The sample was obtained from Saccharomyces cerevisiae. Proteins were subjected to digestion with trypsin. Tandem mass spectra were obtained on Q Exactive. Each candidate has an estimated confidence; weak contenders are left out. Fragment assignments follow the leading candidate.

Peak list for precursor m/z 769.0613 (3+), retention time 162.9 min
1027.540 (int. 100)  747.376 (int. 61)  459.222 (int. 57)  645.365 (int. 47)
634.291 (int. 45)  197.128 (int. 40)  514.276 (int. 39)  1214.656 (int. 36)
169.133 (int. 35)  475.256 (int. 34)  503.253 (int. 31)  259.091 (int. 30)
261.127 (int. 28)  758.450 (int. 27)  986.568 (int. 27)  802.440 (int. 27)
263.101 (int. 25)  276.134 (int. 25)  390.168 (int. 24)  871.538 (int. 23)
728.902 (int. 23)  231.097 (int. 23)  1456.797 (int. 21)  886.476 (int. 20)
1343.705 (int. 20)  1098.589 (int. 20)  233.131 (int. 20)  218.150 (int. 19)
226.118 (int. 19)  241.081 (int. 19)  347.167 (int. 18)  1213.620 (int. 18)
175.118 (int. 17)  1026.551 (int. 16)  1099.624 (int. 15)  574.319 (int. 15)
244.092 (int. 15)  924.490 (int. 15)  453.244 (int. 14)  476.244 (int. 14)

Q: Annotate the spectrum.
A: y6 645.365, y11 1214.656, y4 475.256, b2 259.091, y7 758.450, y9 986.568, y8 871.538, y13(2+) 728.902, a2 231.097, y13 1456.797, y16(2+) 886.476, y12 1343.705, b2-H2O 241.081, y3 347.167, y1 175.118

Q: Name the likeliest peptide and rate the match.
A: EEFQDSILEDLDLLGIKGDR
Certainty: 0.90

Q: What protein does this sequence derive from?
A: Glutamate--tRNA ligase, cytoplasmic (GUS1, P46655), residues 250 to 269.

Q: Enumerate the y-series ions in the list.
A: y1, y3, y4, y6, y7, y8, y9, y11, y12, y13 and y16.